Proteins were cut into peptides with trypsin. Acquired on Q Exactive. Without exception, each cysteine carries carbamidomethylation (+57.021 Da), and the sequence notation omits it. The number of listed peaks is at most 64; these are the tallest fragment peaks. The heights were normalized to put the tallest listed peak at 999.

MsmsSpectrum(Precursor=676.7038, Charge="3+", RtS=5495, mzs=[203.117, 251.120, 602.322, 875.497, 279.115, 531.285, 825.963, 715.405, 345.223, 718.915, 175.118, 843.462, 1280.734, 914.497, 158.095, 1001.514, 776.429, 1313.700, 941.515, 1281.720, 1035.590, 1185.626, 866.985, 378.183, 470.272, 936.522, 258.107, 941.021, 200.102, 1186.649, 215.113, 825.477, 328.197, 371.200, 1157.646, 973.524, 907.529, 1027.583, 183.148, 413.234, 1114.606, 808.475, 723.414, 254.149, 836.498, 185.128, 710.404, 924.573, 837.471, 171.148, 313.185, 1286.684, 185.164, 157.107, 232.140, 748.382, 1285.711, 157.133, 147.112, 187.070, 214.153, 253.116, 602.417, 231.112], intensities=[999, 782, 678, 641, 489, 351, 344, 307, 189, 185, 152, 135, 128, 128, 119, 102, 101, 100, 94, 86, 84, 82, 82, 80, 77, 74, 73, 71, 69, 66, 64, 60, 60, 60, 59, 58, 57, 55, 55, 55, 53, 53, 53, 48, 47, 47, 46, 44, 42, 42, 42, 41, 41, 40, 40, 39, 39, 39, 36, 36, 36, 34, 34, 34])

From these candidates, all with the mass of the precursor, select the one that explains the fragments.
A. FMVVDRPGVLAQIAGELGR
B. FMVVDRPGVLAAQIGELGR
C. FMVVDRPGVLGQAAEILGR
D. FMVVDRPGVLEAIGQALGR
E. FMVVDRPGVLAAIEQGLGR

A.

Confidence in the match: 0.99
Peak labels:
175.118: y1
232.140: y2
345.223: y3
531.285: y5
602.322: y6
715.405: y7
843.462: y8
914.497: y9
1027.583: y10
1280.734: y13
718.915: y14^2+
776.429: y15^2+
825.963: y16^2+
875.497: y17^2+
941.021: y18^2+
279.115: b2
378.183: b3
748.382: b6
1001.514: b9
1114.606: b10
1185.626: b11
1313.700: b12
157.107: y1-H2O
215.113: y2-NH3
328.197: y3-NH3
413.234: y8-H2O^2+
710.404: y14-NH3^2+
866.985: y17-NH3^2+
251.120: a2
973.524: a9
1157.646: a11
157.133: int(LA-CO)
185.128: int(LA)
187.070: int(GE)
200.102: int(AQ)
254.149: int(PGV)
258.107: int(AGE)
313.185: int(LAQ)
371.200: int(VDR)
470.272: int(VVDR)
941.515: y18^2+ isotope